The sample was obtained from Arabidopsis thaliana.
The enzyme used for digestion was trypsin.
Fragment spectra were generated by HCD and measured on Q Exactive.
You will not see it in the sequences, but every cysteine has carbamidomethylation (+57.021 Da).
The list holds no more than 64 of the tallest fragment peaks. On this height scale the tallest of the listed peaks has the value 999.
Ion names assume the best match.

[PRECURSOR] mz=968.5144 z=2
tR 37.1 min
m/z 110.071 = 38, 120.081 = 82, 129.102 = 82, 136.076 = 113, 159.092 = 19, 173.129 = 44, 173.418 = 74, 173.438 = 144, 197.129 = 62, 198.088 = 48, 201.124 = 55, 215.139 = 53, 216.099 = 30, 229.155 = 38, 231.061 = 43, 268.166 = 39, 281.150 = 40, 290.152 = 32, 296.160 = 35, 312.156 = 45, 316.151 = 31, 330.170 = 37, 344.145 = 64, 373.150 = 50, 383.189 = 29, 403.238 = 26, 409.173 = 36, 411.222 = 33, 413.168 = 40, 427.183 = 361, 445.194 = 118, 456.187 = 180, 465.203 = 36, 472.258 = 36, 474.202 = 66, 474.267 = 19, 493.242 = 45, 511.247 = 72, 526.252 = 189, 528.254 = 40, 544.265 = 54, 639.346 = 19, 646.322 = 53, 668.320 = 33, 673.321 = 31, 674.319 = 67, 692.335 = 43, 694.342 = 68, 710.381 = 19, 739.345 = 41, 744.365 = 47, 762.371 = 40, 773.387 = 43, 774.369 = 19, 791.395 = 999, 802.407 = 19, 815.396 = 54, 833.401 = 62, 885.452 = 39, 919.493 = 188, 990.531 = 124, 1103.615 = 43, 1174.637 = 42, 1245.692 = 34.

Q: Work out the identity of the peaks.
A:
120.081  F immonium
136.076  Y immonium
173.129  int(TV-28)
197.129  int(IT-18)
198.088  int(SQ-18)
201.124  int(TV)
215.139  int(IT)
216.099  int(SQ)
231.061  b2
281.150  y2
290.152  int(FAA)
296.160  int(PPT)
316.151  a3
344.145  b3
403.238  int(FAAL)
427.183  b4-18
445.194  b4
526.252  b5-18
544.265  b5
673.321  b6-18
674.319  int(PPTSQY)
694.342  y6
744.365  b7-18
762.371  b7
773.387  y7-18
774.369  y7-17
791.395  y7
815.396  b8-18
833.401  b8
919.493  y8
990.531  y9
1103.615  y10
1174.637  y11
1245.692  y12

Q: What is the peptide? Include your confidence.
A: DDITVFAALAKPPTSQYV (99%)

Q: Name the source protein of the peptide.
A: Elongation factor 1-delta 1 (At1g30230, P48006), residues 34 to 51; it is shared, with other genes numbering 4.

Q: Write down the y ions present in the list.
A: y2, y6, y7, y8, y9, y10, y11 and y12.